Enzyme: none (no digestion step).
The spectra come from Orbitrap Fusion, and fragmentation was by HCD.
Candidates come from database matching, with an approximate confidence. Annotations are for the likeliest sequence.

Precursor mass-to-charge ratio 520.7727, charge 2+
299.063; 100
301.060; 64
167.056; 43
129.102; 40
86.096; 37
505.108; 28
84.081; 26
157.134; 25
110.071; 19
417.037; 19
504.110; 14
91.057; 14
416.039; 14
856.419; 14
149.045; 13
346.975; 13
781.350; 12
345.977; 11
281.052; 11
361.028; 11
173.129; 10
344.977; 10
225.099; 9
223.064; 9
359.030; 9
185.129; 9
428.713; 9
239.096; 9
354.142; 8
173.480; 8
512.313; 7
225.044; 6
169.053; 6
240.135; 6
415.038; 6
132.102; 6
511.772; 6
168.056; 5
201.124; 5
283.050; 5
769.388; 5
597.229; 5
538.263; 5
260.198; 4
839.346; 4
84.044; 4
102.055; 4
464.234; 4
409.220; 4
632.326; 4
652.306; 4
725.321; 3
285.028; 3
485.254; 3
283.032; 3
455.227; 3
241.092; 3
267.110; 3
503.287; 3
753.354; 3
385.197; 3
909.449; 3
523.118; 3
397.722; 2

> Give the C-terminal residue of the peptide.
It is leucine or isoleucine (L/I).

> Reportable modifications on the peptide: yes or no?
No, nothing to report.

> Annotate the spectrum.
84.044,imm(E-H2O)
84.081,imm(K-NH3)
86.096,imm(L/I)
102.055,imm(E)
110.071,imm(H)
132.102,y1
157.134,a2
185.129,b2
260.198,y2
354.142,internal-SHE
385.197,y6++
409.220,b4
428.713,y7++
455.227,b8++
485.254,y8++
503.287,y4
511.772,precursor-H2O++
538.263,b5
632.326,y5
652.306,b6
753.354,a7
769.388,y6
781.350,b7
856.419,y7
909.449,b8

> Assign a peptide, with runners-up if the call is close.
ALSHENEKL
Certainty: confident
Competing matches: none close

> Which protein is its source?
Optineurin (OPTN, Q96CV9), residues 99 to 107.

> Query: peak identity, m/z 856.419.
The peak at m/z 856.419 is assigned to y7, which represents the last 7 residues (SHENEKL), charge 1+.

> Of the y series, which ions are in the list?
y1, y2, y4, y5, y6, y7 and y8.

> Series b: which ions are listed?
b2, b4, b5, b6, b7 and b8.